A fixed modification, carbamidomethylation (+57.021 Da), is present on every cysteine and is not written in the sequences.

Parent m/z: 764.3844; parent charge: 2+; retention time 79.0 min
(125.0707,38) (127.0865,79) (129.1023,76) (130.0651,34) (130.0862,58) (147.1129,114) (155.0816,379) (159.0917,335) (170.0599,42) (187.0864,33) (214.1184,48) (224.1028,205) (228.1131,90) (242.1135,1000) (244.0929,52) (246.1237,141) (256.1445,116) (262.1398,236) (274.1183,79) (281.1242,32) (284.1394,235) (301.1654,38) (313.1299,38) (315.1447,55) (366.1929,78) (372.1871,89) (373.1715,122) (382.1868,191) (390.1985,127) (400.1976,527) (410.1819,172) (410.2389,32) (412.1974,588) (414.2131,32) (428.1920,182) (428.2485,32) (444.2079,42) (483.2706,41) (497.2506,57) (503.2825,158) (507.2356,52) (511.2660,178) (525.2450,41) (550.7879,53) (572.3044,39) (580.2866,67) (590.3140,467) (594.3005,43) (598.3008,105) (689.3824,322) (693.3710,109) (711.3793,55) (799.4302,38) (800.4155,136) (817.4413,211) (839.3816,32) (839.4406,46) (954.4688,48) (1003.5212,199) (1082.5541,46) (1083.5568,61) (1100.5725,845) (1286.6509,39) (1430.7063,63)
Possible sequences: {"PGSWPWQVSLQDK": 0.99}
PTMs: none; Molecular formula: C71H102N18O20; Precursor mass error: +1.6 ppm; Neutral mass: 1526.754 Da; Residues the ladder does not order: none
Peaks accounted for:
a2	127.0865
y1-H2O	129.1023
y1-NH3	130.0862
y1	147.1129
b2	155.0816
imm. W	159.0917
a3	214.1184
b3-H2O	224.1028
b3	242.1135
int(QD)	244.0929
int(SW-CO)	246.1237
int(WP-CO)	256.1445
y2	262.1398
int(SW)	274.1183
int(WP)	284.1394
int(WQ)	315.1447
y3-H2O	372.1871
y3-NH3	373.1715
y3	390.1985
a4	400.1976
b4-H2O	410.1819
int(PWQ)	412.1974
int(WQV)	414.2131
b4	428.1920
int(QVSL)	428.2485
int(SLQD)	444.2079
a5	497.2506
y4	503.2825
b5-H2O	507.2356
int(PWQV)	511.2660
b5	525.2450
y9++	550.7879
y5-H2O	572.3044
y5	590.3140
int(PWQVS)	598.3008
y6	689.3824
int(PWQVSL)	711.3793
y7-H2O	799.4302
y7-NH3	800.4155
y7	817.4413
b7	839.3816
y8	1003.5212
y9-H2O	1082.5541
y9-NH3	1083.5568
y9	1100.5725
y10	1286.6509
y12	1430.7063

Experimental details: Sampled organism(s): Homo sapiens. Sample conditions: clinical group: histologically normal; time: adult; material: pancreas; extract: basic reversed-phase peptide fractionation; method: basic reversed-phase fractionation, LTQ Orbitrap Elite; fraction: 24. How were the ions fragmented? By HCD.